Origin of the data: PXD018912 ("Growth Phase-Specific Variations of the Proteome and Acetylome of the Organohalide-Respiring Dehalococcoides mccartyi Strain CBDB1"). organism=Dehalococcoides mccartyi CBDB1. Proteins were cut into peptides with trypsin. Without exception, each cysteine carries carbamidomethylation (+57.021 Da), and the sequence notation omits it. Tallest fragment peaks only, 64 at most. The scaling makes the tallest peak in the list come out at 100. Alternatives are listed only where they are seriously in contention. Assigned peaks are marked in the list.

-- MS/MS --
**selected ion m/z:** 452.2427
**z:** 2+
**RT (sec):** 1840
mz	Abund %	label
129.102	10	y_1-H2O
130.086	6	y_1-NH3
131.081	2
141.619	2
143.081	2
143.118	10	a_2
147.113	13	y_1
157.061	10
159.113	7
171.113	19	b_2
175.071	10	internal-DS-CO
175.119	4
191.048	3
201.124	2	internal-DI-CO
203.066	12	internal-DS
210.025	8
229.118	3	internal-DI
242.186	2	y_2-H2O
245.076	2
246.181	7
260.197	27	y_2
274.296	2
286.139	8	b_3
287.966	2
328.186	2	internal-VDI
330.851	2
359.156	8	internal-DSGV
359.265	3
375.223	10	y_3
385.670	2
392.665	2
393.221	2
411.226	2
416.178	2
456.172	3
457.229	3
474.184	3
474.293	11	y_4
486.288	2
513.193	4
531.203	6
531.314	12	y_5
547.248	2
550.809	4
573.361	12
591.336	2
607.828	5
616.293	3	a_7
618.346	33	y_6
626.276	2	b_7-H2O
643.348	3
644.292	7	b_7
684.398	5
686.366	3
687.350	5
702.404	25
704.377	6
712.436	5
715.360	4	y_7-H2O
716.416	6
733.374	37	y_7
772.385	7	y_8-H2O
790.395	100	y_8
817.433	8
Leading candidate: LGDSGVDIK (99%)
Molecular formula: C38H66N10O15
Calculated monoisotopic mass: 902.4709 Da
Cleavages seen: 8 of 8
Taxon: Dehalococcoides mccartyi
Stretches of unproven order: none